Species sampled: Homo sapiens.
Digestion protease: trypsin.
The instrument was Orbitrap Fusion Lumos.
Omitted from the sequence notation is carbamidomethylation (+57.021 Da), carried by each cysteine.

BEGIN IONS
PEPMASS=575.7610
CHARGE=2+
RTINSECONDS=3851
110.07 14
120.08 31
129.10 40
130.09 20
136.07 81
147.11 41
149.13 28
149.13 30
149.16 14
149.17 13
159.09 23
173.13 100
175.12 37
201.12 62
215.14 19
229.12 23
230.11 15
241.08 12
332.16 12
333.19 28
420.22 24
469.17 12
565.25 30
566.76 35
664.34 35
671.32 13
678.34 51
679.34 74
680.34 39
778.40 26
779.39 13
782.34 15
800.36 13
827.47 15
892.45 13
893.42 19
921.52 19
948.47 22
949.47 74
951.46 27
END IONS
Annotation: 147.11 y1 +K | 333.19 y2 +W | 420.22 y3 +S | 664.34 y5 +PF | 893.42 y7 +DN | 129.10 y1-H2O | 130.09 y1-NH3 | 241.08 b2-NH3 | 469.17 b4-H2O | 230.11 a2 | 566.76 parent-H2O²⁺ | 332.16 PFS internal | 120.08 immonium F | 159.09 immonium W
Candidates: {"QEDNPFSWK": "firm, 99%"}
Formula: C52H71N13O17
Calculated mass: 1149.5091 Da
Intensity explained: 29%
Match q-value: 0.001
Source protein: Solute carrier family 12 member 7 (SLC12A7, Q9Y666)
Residues the ladder does not order: Q1-E2, D3-N4, P5-F6